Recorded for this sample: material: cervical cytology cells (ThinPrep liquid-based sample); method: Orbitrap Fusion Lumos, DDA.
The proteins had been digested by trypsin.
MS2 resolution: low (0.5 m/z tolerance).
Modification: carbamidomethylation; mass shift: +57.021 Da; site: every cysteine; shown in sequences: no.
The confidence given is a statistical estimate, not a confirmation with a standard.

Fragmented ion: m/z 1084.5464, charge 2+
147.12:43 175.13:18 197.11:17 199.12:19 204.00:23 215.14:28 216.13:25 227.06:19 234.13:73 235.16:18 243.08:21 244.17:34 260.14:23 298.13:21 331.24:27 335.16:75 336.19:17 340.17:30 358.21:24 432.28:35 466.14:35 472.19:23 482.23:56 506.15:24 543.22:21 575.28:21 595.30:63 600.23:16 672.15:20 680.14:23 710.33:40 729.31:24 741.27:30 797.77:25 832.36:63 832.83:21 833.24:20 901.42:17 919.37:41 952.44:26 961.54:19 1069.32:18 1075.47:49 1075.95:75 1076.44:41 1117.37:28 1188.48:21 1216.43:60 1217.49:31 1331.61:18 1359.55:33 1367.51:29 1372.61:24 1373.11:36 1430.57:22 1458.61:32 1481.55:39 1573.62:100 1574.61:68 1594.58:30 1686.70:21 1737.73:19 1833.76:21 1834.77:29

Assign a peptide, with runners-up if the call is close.
EIFDSRGNPTVE[Methyl]VDLFTSK (probable, 90%)

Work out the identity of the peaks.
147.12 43 y1
175.13 18 unknown
197.11 17 unknown
199.12 19 unknown
204.00 23 unknown
215.14 28 a2
216.13 25 unknown
227.06 19 unknown
234.13 73 y2
235.16 18 unknown
243.08 21 b2
244.17 34 unknown
260.14 23 unknown
298.13 21 unknown
331.24 27 unknown
335.16 75 y3
336.19 17 unknown
340.17 30 unknown
358.21 24 unknown
432.28 35 unknown
466.14 35 unknown
472.19 23 unknown
482.23 56 y4
506.15 24 unknown
543.22 21 unknown
575.28 21 unknown
595.30 63 y5
600.23 16 unknown
672.15 20 unknown
680.14 23 unknown
710.33 40 y6
729.31 24 unknown
741.27 30 unknown
797.77 25 unknown
832.36 63 y15(2+)
832.83 21 unknown
833.24 20 unknown
901.42 17 b8-H2O
919.37 41 b8
952.44 26 y8
961.54 19 unknown
1069.32 18 unknown
1075.47 49 precursor-H2O(2+)
1075.95 75 unknown
1076.44 41 unknown
1117.37 28 b10
1188.48 21 unknown
1216.43 60 b11
1217.49 31 b11 isotope
1331.61 18 a12
1359.55 33 b12
1367.51 29 unknown
1372.61 24 unknown
1373.11 36 unknown
1430.57 22 unknown
1458.61 32 b13
1481.55 39 unknown
1573.62 100 b14
1574.61 68 b14 isotope
1594.58 30 unknown
1686.70 21 b15
1737.73 19 unknown
1833.76 21 b16
1834.77 29 b16 isotope